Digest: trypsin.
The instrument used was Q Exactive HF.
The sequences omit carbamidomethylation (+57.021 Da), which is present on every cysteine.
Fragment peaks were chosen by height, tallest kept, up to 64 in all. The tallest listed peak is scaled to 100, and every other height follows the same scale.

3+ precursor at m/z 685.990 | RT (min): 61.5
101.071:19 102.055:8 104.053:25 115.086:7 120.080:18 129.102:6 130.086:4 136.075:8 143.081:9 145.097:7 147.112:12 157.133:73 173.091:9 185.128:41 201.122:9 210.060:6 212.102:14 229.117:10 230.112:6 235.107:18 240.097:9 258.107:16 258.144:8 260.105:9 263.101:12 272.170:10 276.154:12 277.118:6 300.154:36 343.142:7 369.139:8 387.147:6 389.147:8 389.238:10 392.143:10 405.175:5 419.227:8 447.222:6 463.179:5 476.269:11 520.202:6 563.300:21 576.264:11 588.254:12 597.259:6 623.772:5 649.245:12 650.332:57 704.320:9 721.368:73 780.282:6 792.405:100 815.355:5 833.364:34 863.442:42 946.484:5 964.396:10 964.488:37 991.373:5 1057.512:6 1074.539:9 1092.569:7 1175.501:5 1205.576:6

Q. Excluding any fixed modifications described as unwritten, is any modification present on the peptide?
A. No modification to report.

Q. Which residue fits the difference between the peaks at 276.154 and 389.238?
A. gap=113.084; residue=leucine or isoleucine (L/I); residue mass=113.084

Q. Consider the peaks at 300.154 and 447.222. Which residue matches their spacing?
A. Measured gap 147.068 versus residue mass 147.068: a match to phenylalanine (F).

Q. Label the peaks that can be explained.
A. 147.112: y1 +K, 276.154: y2 +E, 389.238: y3 +L, 476.269: y4 +S, 563.300: y5 +S, 650.332: y6 +S, 721.368: y7 +A, 792.405: y8 +A, 863.442: y9 +A, 964.488: y10 +T, 185.128: b2 +AL, 300.154: b3 +D, 447.222: b4 +F, 576.264: b5 +E, 704.320: b6 +Q, 833.364: b7 +E, 964.396: b8 +M, 129.102: y1-H2O, 130.086: y1-NH3, 258.144: y2-H2O, 946.484: y10-H2O, 1074.539: y11-H2O, 1205.576: y12-H2O, 815.355: b7-H2O, 1175.501: b10-H2O, 157.133: a2, 419.227: a4, 115.086: internal AA-CO, 143.081: internal AA, 145.097: internal TA-CO, 173.091: internal TA, 201.122: internal SL, 212.102: internal QT-H2O, 229.117: internal LD, 230.112: internal QT, 235.107: internal DF-CO, 240.097: internal EQ-H2O, 258.107: internal EQ, 260.105: internal MQ, 263.101: internal DF, 277.118: internal FE, 369.139: internal EQE-H2O, 387.147: internal EQE, 389.147: internal QEM, 392.143: internal DFE, 405.175: internal FEQ, 520.202: internal DFEQ, 101.071: immonium Q, 102.055: immonium E, 104.053: immonium M, 120.080: immonium F

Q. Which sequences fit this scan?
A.
1) ALDFEQEMQTAAASSSLEK, 99%

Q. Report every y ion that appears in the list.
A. y1, y2, y3, y4, y5, y6, y7, y8, y9 and y10.

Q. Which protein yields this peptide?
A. Actin, cytoplasmic-like (LOC116301916, A0A6P8IJM9, Actinia tenebrosa), residues 221 to 239.

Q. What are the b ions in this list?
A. b2, b3, b4, b5, b6, b7 and b8.